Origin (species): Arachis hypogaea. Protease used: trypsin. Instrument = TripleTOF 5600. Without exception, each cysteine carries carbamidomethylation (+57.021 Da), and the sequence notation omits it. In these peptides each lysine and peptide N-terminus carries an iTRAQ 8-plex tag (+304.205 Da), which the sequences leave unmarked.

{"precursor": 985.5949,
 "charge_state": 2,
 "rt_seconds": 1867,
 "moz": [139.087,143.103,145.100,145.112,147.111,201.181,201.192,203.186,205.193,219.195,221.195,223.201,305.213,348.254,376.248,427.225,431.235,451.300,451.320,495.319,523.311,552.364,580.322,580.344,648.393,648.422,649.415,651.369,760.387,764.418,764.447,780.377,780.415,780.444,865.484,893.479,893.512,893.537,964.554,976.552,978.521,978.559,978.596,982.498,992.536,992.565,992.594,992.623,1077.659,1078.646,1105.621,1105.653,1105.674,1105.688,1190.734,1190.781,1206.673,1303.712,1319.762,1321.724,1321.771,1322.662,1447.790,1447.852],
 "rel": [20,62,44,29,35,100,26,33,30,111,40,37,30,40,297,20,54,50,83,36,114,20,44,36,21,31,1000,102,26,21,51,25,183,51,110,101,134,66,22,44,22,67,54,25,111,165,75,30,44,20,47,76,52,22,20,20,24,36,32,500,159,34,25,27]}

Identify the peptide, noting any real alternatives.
{"AFGAELVLTDPTK": "very high, 99%"}

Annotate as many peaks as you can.
y3 649.415
b10 1321.724
b1 376.248
b5 780.415
b7 992.565
b6 893.512
b2 523.311
y5 865.484
b4 651.369
y1 451.320
b8 1105.653
y6 978.596
y4 764.447
p-H2O++ 976.552
y7 1077.659
a1 348.254
a2 495.319
b3 580.344
b10-H2O 1303.712
y9 1319.762
cleaved tag 305.213
y11 1447.852
y2 552.364
y8 1190.734

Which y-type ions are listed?
y1, y2, y3, y4, y5, y6, y7, y8, y9 and y11.

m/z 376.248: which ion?
The m/z 376.248 peak is b1, meaning the first residue (A), charge 1+.